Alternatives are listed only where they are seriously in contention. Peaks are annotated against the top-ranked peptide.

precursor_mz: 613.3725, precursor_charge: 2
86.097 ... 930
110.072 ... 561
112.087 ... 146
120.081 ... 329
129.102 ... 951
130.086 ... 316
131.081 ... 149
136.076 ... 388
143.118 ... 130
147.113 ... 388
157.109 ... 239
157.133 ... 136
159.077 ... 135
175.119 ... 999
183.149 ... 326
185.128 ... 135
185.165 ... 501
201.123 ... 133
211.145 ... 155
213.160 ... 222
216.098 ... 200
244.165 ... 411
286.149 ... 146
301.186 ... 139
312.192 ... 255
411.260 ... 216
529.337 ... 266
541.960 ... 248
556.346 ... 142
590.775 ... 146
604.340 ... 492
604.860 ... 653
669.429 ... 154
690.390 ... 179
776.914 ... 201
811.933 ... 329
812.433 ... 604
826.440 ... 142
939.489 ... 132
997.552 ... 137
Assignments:
* 175.12 = y1
* 86.10 = immonium L/I
* 604.86 = precursor-NH3++
* 529.34 = y4
* 157.11 = y1-H2O
* 112.09 = immonium R-NH3
* 286.15 = b2
Top hit: RELAQVLLQR
Reliability: fairly high
Next best: none found
Mods: none; Molecular formula: C53H96N18O15; Calculated mass: 1224.7303 Da; Explained intensity: 27%; Organism: Mus musculus; Order not shown by the fragments: R1-E2, L3-V6, L7-Q9
Probable second peptide in the scan: SAGIKVIMVTGDHPITAK/3 at m/z 613.34, with y1 147.11, b2 159.08, b3 216.10, b6 556.35, b7 669.43, y9 939.49

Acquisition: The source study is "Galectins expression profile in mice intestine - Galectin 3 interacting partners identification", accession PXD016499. The sample was prepared from Mus musculus. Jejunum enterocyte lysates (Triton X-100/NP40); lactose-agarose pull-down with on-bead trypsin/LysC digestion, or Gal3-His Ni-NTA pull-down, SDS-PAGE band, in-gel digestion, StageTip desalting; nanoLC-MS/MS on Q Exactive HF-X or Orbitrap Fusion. Protein digestion was performed with trypsin. Which fragmentation method? HCD.